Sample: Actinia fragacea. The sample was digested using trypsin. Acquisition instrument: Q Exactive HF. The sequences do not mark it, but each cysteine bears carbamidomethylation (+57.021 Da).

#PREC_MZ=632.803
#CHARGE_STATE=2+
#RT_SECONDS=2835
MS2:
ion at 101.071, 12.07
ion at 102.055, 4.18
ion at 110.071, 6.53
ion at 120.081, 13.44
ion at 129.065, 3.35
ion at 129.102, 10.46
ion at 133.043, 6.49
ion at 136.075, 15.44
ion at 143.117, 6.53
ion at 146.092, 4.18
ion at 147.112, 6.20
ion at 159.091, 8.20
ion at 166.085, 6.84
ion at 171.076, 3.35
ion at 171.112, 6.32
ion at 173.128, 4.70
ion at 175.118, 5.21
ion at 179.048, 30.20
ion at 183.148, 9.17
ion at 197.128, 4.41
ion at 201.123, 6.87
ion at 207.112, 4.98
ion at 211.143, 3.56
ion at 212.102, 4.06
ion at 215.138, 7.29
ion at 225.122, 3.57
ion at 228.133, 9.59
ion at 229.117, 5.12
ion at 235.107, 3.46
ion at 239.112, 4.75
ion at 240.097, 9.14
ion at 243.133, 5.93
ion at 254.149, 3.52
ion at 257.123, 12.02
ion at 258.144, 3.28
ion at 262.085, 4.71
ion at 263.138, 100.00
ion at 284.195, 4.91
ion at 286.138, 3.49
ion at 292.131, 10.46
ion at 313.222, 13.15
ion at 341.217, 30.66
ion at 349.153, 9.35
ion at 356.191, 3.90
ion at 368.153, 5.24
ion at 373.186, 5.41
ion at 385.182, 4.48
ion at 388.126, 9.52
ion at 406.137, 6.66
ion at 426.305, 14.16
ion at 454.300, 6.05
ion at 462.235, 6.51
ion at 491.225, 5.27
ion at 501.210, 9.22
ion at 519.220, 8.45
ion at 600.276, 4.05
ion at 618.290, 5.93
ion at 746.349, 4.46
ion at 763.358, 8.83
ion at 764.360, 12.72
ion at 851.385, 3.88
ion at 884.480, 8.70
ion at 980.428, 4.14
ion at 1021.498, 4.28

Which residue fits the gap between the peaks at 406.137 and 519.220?
That is a gap of 113.083, so it matches leucine or isoleucine (L/I) (residue mass 113.084).

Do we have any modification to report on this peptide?
No, nothing to report.

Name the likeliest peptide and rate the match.
CTGSIVQQQPF
P(correct): 99%
Other possibilities: none close

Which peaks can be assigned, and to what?
101.07 -> imm Q, 120.08 -> imm F, 133.04 -> a1, 166.09 -> y1, 258.14 -> internal GSI, 262.09 -> b2, 263.14 -> y2, 341.22 -> internal IVQ, 356.19 -> internal VQQ, 373.19 -> y3-H2O, 385.18 -> internal QQQ, 388.13 -> b4-H2O, 406.14 -> b4, 491.23 -> a5, 501.21 -> b5-H2O, 519.22 -> b5, 600.28 -> b6-H2O, 618.29 -> b6, 746.35 -> b7

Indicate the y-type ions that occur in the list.
y1 and y2.